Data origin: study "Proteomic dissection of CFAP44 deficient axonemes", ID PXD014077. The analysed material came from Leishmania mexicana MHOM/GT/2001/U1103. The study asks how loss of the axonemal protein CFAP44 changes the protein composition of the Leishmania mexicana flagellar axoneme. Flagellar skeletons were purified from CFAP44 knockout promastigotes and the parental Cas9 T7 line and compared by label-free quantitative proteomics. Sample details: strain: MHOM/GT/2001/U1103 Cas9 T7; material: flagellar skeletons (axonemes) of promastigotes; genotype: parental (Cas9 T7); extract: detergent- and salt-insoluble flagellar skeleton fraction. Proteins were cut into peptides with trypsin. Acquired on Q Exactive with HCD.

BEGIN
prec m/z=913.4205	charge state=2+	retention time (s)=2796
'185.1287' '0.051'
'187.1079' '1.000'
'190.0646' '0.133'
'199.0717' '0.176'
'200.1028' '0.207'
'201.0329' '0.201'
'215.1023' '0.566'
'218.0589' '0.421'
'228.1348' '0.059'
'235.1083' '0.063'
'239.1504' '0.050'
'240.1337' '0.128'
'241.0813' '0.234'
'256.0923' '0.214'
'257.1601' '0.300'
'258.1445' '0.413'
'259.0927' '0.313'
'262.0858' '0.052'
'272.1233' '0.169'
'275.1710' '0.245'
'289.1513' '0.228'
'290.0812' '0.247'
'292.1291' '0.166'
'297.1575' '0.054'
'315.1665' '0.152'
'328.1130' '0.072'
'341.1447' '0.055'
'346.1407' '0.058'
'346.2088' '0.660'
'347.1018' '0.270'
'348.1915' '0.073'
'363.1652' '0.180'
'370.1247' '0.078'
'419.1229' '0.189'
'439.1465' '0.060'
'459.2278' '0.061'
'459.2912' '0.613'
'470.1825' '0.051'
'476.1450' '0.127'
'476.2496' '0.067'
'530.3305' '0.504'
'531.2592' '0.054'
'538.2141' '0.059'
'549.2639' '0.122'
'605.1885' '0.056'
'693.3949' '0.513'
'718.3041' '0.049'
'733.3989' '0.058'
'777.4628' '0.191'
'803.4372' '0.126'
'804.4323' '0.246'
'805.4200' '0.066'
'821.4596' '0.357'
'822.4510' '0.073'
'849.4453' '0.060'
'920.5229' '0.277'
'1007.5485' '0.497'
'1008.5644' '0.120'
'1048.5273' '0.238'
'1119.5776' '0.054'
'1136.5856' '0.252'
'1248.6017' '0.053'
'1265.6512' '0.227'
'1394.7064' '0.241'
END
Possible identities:
  DVGC(cam)EEESVQYALAQK - very high, 99%
PTMs: carbamidomethylation on C4
Chemical formula: C76H120N20O30S
Monoisotopic mass: 1824.8200 Da
Error: +3.5 ppm
Matched intensity: 79%
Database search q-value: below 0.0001
Order taken from the database: D1-V2, Q15-K16
Assigned peaks: 275.1710 [y2], 346.2088 [y3], 459.2912 [y4], 530.3305 [y5], 693.3949 [y6], 821.4596 [y7], 920.5229 [y8], 1007.5485 [y9], 1136.5856 [y10], 1265.6512 [y11], 1394.7064 [y12], 215.1023 [b2], 272.1233 [b3], 257.1601 [y2-H2O], 258.1445 [y2-NH3], 804.4323 [y7-NH3], 1119.5776 [y10-NH3], 1248.6017 [y11-NH3], 187.1079 [a2], 185.1287 [internal-AL], 190.0646 [internal-GC(cam)-CO], 200.1028 [internal-AQ], 218.0589 [internal-GC(cam)], 228.1348 [internal-VQ], 235.1083 [internal-YA], 241.0813 [internal-EE-H2O], 259.0927 [internal-EE], 262.0858 [internal-C(cam)E-CO], 290.0812 [internal-C(cam)E], 292.1291 [internal-QY], 297.1575 [internal-SVQ-H2O], 315.1665 [internal-SVQ], 347.1018 [internal-GC(cam)E], 348.1915 [internal-YAL], 363.1652 [internal-QYA], 419.1229 [internal-C(cam)EE], 476.1450 [internal-GC(cam)EE], 476.2496 [internal-QYAL]